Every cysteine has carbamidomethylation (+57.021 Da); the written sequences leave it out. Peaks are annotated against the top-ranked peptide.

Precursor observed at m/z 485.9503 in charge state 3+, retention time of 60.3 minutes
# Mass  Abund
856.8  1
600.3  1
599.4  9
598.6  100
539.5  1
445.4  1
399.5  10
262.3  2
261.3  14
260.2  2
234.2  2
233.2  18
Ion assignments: 445.4 y4, 598.6 y10++, 399.5 y10+++, 261.3 b2 +FL, 233.2 a2
Best match: FLPLEPWQIGKK (tentative); MKALPPLM(ox)ALGGIK (doubtful); M(ox)KALPPLMALGGIK (doubtful)
Measured neutral mass: 1454.829 Da

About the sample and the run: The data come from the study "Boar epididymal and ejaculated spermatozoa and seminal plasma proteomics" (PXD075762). Species sampled: Sus scrofa domesticus. Sample conditions: strain: Pietrain; material: epididymal spermatozoa; health: mature fertile; fraction: gel band 19; extract: SDS extraction, SDS-PAGE in-gel tryptic digest. The digest was prepared with trypsin. Instrument: LTQ Orbitrap Velos; fragmentation: CID. Expect fragment mass errors of up to 0.5 m/z.